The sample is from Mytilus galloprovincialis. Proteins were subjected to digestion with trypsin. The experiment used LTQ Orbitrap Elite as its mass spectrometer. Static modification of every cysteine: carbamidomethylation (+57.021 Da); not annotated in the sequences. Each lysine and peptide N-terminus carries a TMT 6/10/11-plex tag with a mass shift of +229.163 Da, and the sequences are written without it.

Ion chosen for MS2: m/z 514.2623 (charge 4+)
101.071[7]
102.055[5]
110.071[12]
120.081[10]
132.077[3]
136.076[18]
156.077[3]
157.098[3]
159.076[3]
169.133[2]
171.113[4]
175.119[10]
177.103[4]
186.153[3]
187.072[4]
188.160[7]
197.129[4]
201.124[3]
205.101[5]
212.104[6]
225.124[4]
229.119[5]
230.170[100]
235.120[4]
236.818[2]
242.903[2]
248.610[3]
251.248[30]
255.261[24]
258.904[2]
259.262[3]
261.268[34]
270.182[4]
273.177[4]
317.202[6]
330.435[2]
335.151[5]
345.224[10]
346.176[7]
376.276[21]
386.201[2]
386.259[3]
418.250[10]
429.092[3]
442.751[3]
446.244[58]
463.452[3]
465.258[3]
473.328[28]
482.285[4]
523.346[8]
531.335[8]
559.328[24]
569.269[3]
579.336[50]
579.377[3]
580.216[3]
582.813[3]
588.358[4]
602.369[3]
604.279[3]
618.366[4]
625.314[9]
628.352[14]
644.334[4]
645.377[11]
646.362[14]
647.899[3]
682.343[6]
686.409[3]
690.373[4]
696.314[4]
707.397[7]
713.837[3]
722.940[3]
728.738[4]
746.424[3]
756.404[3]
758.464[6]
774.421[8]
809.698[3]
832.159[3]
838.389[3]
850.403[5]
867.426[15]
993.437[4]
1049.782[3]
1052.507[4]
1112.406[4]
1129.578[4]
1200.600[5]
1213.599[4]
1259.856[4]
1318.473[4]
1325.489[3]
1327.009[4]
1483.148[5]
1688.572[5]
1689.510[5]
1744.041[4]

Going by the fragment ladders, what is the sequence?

Precursor (4+) at m/z 514.2623: neutral mass 2053.020 Da.

Here is the y series, read from the C-terminus and starting from water plus a proton (19.018):
y1 175.119: +156.101 = R
y3 345.224: +170.105 = perhaps A + V, or G + L/I (order unknown)
y4 482.285: +137.061 = H
y5 579.336: +97.051 = P
y6 707.397: +128.061 = Q
y7 867.426: +160.029 = C(+57.02)
y9 1052.507: +185.081 = perhaps A + N, or G + Q (order unknown)
Remainder from the last y ion to MH+: 1001.52 = unidentified residues

b-ion ladder, read starting at the N-terminus, from a single proton (1.007):
b1 317.202: +316.195 = S with the terminal +229.16
b2 446.244: +129.042 = E
b3 559.328: +113.084 = L/I
b4 646.362: +87.034 = S
b5 774.421: +128.059 = Q

Between the cleavages of b 774.421 and y 1052.507, by the precursor mass: 228.11 = perhaps D + L/I, or E + V, or M + P (order unknown)

So far the sequence reads SELSQ<228.11><185.081>CQPH<170.105>R, with masses in place of the unread parts. I and L are not distinguished.

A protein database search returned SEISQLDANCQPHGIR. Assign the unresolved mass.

228.11 Da is LD, whose residues add up to 228.111.
185.081 Da is AN, whose residues add up to 185.080.
170.105 Da is GI, whose residues add up to 170.106.
The whole peptide comes to 2053.021 Da, against 2053.020 measured.

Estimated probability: 99%
Fragment assignments:
101.071 imm(Q)
102.055 imm(E)
110.071 imm(H)
175.119 y1
230.170 tag ion
317.202 b1
345.224 y3
418.250 a2
446.244 b2
465.258 y4-NH3
482.285 y4
531.335 a3
559.328 b3
579.336 y5
618.366 a4
628.352 b4-H2O
646.362 b4
690.373 y6-NH3
707.397 y6
746.424 a5
756.404 b5-H2O
774.421 b5
850.403 y7-NH3
867.426 y7
1052.507 y9